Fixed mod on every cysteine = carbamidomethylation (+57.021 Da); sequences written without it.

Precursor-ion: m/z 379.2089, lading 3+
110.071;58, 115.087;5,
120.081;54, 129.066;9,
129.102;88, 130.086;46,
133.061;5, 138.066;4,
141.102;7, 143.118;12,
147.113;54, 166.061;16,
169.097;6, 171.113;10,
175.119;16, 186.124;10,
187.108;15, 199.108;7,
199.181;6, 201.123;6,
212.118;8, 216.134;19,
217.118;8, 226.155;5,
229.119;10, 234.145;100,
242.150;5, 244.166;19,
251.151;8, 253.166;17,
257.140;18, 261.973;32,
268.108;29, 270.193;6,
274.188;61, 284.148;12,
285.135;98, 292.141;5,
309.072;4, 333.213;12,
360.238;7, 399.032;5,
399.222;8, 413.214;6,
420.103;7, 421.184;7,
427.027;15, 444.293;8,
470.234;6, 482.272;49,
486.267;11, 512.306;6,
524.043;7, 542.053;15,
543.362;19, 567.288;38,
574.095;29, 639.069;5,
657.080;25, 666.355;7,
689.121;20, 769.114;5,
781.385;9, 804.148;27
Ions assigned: 147.113: y1 +K; 413.214: y3 +HE; 470.234: y4 +G; 567.288: y5 +P; 284.148: y5 2+; 666.355: y6 +V; 781.385: y7 +D; 129.066: b2 +AG; 242.150: b3 +I; 129.102: y1-H2O; 130.086: y1-NH3; 110.071: imm(H)
Candidates:
1. AGIIDVPGHEK (confidence 99%)
PTMs: none
Chemical formula: C50H82N14O16
Monoisotopic mass: 1134.6033 Da
Precursor mass error: +1.4 ppm
Share of listed intensity explained: 27%
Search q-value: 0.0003
Protein match: Selenocysteine-specific elongation factor (selB, A0A857DKB7)
Protein positions: 57-67

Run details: The origin of the sample is Dehalobacter restrictus. Proteins were subjected to digestion with trypsin. Fragmentation was carried out by HCD, with Orbitrap Exploris 480 as the instrument.